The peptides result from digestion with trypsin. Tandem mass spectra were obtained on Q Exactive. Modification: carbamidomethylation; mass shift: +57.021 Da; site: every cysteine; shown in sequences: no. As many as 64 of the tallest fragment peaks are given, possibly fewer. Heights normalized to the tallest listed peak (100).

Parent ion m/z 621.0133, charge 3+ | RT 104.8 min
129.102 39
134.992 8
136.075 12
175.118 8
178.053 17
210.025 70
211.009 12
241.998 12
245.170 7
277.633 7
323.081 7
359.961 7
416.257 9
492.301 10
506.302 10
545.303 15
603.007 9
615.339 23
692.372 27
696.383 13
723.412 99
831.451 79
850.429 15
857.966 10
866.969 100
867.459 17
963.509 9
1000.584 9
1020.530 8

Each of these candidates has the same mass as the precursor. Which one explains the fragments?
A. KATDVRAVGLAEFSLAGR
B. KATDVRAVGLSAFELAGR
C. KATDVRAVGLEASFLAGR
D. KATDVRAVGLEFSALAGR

Answer: B
Match counts for b and y ions: 9 for A, 11 for B, 9 for C and 9 for D.

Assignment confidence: 99%
Marked peaks: 175.118 -> y1, 416.257 -> y4, 545.303 -> y5, 692.372 -> y6, 850.429 -> y8, 963.509 -> y9, 1020.530 -> y10, 723.412 -> y14++, 831.451 -> y16++, 866.969 -> y17++, 506.302 -> b10++, 857.966 -> y17-H2O++, 615.339 -> precursor-NH3+++